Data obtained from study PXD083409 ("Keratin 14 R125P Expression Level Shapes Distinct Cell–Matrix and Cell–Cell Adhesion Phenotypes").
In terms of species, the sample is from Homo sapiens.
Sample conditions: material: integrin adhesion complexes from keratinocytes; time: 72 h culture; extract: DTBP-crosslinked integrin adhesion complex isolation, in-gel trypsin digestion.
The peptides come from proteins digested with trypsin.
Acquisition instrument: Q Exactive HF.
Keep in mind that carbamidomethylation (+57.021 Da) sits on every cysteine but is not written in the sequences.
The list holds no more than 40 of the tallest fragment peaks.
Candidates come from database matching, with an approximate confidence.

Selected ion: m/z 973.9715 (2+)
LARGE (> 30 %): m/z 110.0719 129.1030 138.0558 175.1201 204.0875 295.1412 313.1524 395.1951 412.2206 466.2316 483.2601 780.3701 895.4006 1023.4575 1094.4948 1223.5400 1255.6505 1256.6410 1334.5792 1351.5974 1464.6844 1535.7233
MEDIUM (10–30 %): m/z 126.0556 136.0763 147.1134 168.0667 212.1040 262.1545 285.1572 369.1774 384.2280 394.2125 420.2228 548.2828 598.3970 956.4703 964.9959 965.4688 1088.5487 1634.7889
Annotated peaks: 175.12 [y1] | 212.10 [b2] | 262.15 [y2] | 285.16 [a3] | 295.14 [b3-H2O] | 313.15 [b3] | 384.23 [a4] | 394.21 [b4-H2O] | 395.20 [b4-NH3] | 412.22 [b4] | 420.22 [y4] | 466.23 [b5-NH3] | 483.26 [b5] | 548.28 [y5] | 780.37 [y7] | 895.40 [y8] | 1023.46 [y9] | 1094.49 [y10] | 1223.54 [y11] | 1334.58 [y12-NH3] | 1351.60 [y12] | 1464.68 [y13] | 1535.72 [y14] | 1634.79 [y15]
Best match: [Delta:H(2)C(2)]-QGTVALQEAQDTMQGTSR
Assignment confidence: 85%
Modifications: an acetaldehyde adduct on the N-terminus | Cleavages seen: 14 of 17 | Protein match: Laminin subunit beta-3 (LAMB3, Q13751) | Position in protein: 989-1006 | Protein's organism: Homo sapiens | Measured neutral mass: 1945.928 Da